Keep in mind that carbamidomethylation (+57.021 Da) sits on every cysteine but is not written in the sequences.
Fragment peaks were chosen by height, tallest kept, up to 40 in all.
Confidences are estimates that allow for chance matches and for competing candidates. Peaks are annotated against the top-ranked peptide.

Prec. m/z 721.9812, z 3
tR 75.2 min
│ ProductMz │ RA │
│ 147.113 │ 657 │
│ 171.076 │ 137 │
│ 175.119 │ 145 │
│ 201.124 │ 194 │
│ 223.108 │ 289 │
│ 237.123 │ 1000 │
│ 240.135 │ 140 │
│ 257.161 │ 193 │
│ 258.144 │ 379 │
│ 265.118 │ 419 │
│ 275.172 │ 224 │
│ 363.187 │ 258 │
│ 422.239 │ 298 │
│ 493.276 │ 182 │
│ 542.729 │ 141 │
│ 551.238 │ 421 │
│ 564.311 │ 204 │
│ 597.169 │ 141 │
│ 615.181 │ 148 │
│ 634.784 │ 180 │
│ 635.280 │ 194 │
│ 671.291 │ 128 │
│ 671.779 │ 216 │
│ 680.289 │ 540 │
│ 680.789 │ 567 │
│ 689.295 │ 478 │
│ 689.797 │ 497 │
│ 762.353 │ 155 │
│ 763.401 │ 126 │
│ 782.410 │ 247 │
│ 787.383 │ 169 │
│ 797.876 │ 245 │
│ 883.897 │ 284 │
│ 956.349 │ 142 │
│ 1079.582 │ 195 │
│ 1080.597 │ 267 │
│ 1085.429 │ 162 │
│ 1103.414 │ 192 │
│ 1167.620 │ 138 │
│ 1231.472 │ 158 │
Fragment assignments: 147.113 [y1 +K], 363.187 [y3 +SE], 762.353 [y12++], 797.876 [y13++ +A], 883.897 [y15++ +GD], 258.144 [y2-H2O], 223.108 [a2]
Sequence: YSM[Oxidation]GDAPDYDRSQWLSEK
Confidence in the match: highly likely
Other possibilities: -
Elemental formula: C93H134N24O34S
Monoisotopic mass: 2162.9215 Da
Error: +0.1 ppm
Matched intensity: 21%
Bonds covered: 5 of 17
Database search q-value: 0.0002
Measured neutral mass: 2162.922 Da
Residues the ladder does not order: Y1-M3, G4-D5, P7-L15, S16-E17

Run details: The origin of the sample is Rattus norvegicus. Sample conditions: strain: Sprague-Dawley; material: liver; treatment: disulfiram; dose: 100 mg/kg body weight; medium: standard diet; time: 12 weeks. Digestion was done with trypsin. Acquisition: HCD on Q Exactive.